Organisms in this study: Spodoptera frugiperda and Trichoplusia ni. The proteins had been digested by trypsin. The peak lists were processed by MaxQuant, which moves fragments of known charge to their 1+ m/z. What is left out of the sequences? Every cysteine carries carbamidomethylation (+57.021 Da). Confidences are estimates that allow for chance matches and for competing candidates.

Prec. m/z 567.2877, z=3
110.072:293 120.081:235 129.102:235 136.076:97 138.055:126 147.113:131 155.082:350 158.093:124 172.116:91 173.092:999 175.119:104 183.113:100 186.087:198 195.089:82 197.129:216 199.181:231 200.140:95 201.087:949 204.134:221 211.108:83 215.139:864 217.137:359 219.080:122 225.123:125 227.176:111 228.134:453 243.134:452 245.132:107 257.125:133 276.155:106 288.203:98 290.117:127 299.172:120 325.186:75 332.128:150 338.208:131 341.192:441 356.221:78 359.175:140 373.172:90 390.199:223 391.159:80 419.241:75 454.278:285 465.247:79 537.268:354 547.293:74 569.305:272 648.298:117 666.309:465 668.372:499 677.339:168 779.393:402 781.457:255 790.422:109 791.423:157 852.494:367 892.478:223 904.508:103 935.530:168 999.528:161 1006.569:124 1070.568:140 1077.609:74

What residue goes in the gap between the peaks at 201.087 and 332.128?
Subtraction gives 131.041, which matches the residue mass of methionine (M) (131.040).

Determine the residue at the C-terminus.
It is lysine (K).

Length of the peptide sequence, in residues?
16 residues.

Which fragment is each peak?
* 110.072 = imm(H)
* 129.102 = y1-H2O
* 147.113 = y1
* 173.092 = a2
* 201.087 = b2
* 204.134 = y2
* 257.125 = internal-NAA
* 290.117 = internal-AAM[Oxidation]
* 299.172 = internal-LNA
* 332.128 = b3
* 341.192 = y3
* 359.175 = internal-MLN
* 454.278 = y4
* 465.247 = internal-VDLH
* 569.305 = y5
* 668.372 = y6
* 781.457 = y7
* 852.494 = y8
* 935.530 = y9-CH4SO
* 999.528 = y9
* 1006.569 = y10-CH4SO
* 1070.568 = y10
* 1077.609 = y11-CH4SO

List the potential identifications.
#1 AEMLNAAM[Oxidation]AIVDLHGK, probability 99%

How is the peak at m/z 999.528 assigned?
The signal at m/z 999.528 corresponds to y9, namely the last 9 residues (MAIVDLHGK), charge 1+.